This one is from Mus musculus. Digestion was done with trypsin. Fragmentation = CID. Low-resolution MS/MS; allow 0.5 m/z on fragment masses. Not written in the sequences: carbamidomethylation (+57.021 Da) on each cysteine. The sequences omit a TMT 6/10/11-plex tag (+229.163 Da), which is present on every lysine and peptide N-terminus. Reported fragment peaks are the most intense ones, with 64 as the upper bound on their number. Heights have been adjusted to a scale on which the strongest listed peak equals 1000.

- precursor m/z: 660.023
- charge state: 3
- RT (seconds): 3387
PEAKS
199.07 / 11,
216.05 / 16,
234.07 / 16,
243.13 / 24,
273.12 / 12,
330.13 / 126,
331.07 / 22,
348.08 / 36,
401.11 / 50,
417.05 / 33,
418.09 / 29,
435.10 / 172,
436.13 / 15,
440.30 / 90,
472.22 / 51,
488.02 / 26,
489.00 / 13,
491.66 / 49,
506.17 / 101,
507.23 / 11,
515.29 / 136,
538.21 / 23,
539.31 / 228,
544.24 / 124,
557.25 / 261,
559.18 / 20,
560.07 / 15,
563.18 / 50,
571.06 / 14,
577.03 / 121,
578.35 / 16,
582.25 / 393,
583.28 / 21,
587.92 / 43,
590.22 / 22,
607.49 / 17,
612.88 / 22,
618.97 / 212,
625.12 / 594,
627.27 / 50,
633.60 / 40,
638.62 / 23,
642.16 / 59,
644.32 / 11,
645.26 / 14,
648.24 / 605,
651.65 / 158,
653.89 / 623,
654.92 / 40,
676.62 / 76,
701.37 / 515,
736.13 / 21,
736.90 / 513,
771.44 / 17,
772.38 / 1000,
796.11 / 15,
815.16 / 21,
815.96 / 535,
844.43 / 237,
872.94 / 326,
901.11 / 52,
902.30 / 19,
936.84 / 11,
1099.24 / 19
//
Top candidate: EAPVPRPTPQVAASGGQS
Assignment confidence: very strong, 99%
Modifications: only the fixed ones
Elemental formula: C82[13C]4H141N24[15N]O28
Calculated mass: 1977.0482 Da
Explained intensity: 59%
Backbone bonds with an ion: 10 of 17
Organism: Mus musculus
Measured neutral mass: 1977.047 Da
Stretches of unproven order: E1-R6, P7-T8, Q17-S18
Annotation: 772.38 (b13^2+), 653.89 (prec-18^3+), 815.96 (b14^2+), 701.37 (b11^2+), 736.90 (b12^2+), 872.94 (b16^2+), 844.43 (b15^2+), 539.31 (b8^2+), 435.10 (y5), 651.65 (b10^2+), 330.13 (y4-18), 577.03 (y7), 506.17 (y6), 440.30 (b6^2+), 587.92 (b9^2+), 348.08 (y4), 417.05 (y5-18), 436.13 (y5 iso1), 507.23 (y6 iso1)